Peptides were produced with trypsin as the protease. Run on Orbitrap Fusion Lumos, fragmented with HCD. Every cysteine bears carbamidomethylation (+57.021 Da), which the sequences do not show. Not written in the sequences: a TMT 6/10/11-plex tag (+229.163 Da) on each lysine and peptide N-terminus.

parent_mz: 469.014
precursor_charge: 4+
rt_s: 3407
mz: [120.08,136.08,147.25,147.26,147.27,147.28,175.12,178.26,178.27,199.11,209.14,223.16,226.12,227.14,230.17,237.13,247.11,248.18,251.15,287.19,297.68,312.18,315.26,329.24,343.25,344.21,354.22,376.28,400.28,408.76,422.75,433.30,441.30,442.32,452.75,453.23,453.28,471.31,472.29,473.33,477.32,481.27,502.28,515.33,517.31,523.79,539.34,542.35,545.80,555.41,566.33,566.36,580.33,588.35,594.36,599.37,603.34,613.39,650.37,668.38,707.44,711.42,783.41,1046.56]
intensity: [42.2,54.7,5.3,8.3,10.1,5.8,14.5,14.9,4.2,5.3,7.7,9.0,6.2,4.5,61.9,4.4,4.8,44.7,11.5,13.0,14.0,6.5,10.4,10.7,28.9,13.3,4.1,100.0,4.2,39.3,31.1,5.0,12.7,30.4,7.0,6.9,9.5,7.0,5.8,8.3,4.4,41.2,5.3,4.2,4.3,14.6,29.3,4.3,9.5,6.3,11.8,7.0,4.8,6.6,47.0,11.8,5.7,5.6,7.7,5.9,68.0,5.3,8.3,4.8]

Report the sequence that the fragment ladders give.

Precursor at m/z 469.014 and 4+, hence neutral mass 1872.027 Da.

Beginning at water plus a proton (19.018), read the y ions from the C-terminus:
y1 376.28: +357.26 = K(+229.16)
y2 539.34: +163.06 = Y
y3 668.38: +129.04 = E
y4 783.41: +115.03 = D
Spacing between the final y ion and MH+: 1089.62 = an unresolved gap

b series, N-terminal residue first, counted from a proton (1.007):
b1 344.21: +343.20 = N with the terminal +229.16
b2 481.27: +137.06 = H
b3 594.36: +113.09 = L/I
b4 707.44: +113.08 = L/I

Across the two ladders, b 707.44 to the complement of y 783.41: 383.19 = an unresolved gap

Putting the steps together: NHLL[383.19]DEYK. This is not a full sequence. L is written for L/I.

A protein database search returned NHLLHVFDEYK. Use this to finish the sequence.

The gap of 383.19 is HVF, calculated 383.196.
Calculated mass 1872.030 Da; observed 1872.027 Da.

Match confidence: 99%
Annotated peaks: 120.08 imm F, 136.08 imm Y, 209.14 int HV-CO, 223.16 int HL-CO, 230.17 cleaved tag, 237.13 int HV, 251.15 int HL, 297.68 b3²⁺, 344.21 b1, 354.22 b4²⁺, 376.28 y1, 422.75 b5²⁺, 453.28 a2, 472.29 b6²⁺, 481.27 b2, 539.34 y2, 566.36 a3, 594.36 b3, 603.34 b8²⁺, 650.37 y3-H2O, 668.38 y3, 707.44 b4, 783.41 y4